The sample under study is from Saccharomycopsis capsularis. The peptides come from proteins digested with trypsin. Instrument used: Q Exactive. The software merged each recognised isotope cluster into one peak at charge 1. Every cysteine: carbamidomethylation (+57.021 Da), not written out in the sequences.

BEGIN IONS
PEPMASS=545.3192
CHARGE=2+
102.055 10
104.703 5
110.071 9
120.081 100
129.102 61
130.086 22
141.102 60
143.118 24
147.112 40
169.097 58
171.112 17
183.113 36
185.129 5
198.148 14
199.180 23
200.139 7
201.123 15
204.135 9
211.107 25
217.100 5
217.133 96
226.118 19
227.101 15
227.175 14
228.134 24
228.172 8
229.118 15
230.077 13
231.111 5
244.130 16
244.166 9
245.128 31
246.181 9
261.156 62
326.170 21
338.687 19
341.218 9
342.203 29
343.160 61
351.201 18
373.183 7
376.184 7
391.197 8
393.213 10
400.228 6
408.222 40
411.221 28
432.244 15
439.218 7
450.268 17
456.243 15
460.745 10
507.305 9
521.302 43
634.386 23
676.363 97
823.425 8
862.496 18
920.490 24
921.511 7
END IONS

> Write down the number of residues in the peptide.
Residues: 9.

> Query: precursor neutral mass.
A neutral mass of 1088.624 Da follows from (m/z − 1.00728) × 2.

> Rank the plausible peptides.
LNDLIIFNK
Assignment confidence: 0.99

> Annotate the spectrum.
147.11 → y1
261.16 → y2
408.22 → y3
521.30 → y4
634.39 → y5
862.50 → y7
228.13 → b2
343.16 → b3
456.24 → b4
129.10 → y1-H2O
130.09 → y1-NH3
244.13 → y2-NH3
391.20 → y3-NH3
211.11 → b2-NH3
439.22 → b4-NH3
200.14 → a2
342.20 → int(DLI)
120.08 → F immonium

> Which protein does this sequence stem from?
Chaperone ATPase (DASC09_034510, A0AAV5QNC4, Saccharomycopsis crataegensis), residues 705 to 713.

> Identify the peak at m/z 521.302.
The identity of the m/z 521.302 peak is y4: the last 4 residues (IFNK), charge 1+.

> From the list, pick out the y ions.
y1, y2, y3, y4, y5 and y7.